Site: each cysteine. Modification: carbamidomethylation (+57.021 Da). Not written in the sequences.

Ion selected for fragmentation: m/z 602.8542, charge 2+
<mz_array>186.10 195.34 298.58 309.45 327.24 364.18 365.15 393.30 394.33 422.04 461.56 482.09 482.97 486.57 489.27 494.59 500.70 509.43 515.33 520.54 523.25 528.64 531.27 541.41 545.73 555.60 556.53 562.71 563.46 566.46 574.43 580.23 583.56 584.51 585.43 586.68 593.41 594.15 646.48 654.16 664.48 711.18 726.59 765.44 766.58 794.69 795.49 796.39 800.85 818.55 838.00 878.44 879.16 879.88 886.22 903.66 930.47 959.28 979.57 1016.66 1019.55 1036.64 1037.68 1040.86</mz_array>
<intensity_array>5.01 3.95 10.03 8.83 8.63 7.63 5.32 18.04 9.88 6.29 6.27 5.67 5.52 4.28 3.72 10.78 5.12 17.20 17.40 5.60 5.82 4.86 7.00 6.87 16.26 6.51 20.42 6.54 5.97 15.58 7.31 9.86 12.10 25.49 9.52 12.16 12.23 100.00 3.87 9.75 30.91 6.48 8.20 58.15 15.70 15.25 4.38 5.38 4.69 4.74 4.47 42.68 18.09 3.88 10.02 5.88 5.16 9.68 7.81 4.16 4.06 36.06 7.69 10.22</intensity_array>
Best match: PAGTITGLTFVK, probability 0.99
Formula: C56H93N13O16
Calculated monoisotopic mass: 1203.6863 Da
Mass error: +6.2 ppm
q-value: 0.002
Observed mass: 1203.694 Da
Specificity: one end was not made by the enzyme
Residues the ladder does not order: P1-A2, G7-T9, F10-K12
Fragment matches:
| m/z | ion |
|---|---|
| 594.15 | prec-H2O++ |
| 765.44 | y7+ |
| 878.44 | y8+ |
| 1036.64 | y10+ |
| 664.48 | y6+ |
| 393.30 | y3+ |
| 766.58 | y7+ M+1 |
| 327.24 | b4+ |
| 979.57 | y9+ |
| 1037.68 | y10+ M+1 |
| 541.41 | b6+ |
| 523.25 | b6-H2O+ |
| 1019.55 | y10-NH3+ |
| 646.48 | y6-H2O+ |

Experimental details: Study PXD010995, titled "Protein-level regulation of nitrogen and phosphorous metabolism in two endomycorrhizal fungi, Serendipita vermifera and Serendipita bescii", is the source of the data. Sample organism: Serendipita vermifera MAFF 305830. Conditions of this sample: method: 2D LC-MS/MS, LTQ Orbitrap. The sample was digested using trypsin. The fragment scans are low resolution (about ±0.5 m/z).